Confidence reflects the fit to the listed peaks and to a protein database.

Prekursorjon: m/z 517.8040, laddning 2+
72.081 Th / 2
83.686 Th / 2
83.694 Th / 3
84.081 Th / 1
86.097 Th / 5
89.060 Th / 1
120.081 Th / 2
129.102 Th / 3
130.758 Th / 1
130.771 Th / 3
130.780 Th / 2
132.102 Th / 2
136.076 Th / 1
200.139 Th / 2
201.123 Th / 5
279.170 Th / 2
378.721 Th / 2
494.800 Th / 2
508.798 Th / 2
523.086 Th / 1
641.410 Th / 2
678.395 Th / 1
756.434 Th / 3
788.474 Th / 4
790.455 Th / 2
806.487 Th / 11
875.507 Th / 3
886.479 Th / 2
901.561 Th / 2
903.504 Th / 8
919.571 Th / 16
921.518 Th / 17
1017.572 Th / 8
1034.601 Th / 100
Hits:
* DIKRKDFL (confidence 0.99)
Molecular formula: C47H79N13O13 | Calculated mass: 1033.5920 Da | Matched intensity: 78% | Bonds covered: 6 of 7 | From protein: Ceramide synthase 5 (CERS5, Q8N5B7) | Protein positions: 208-215 | Stretches of unproven order: R4-K5
Peak labels: y1 +L 132.102, y2 +F 279.170, y5 +RKD 678.395, y6 +K 806.487, y7 +I 919.571, b5 641.410, b6 +D 756.434, b6²⁺ 378.721, b7 +F 903.504, y6-H2O 788.474, y7-H2O 901.561, b7-NH3 886.479, a2 201.123, a7 875.507, p-H2O²⁺ 508.798, p 1034.601, K-NH3 immonium 84.081, L/I immonium 86.097, F immonium 120.081

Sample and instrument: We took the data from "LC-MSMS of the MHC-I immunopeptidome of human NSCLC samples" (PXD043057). Derived from Homo sapiens. Recorded for this sample: material: lung tumor tissue; clinical group: non-small cell lung carcinoma; extract: MHC class I immunoprecipitation (W6/32), eluted peptides. These are peptides measured without any protease digest. The mass spectrometer used for acquisition was orbitrap.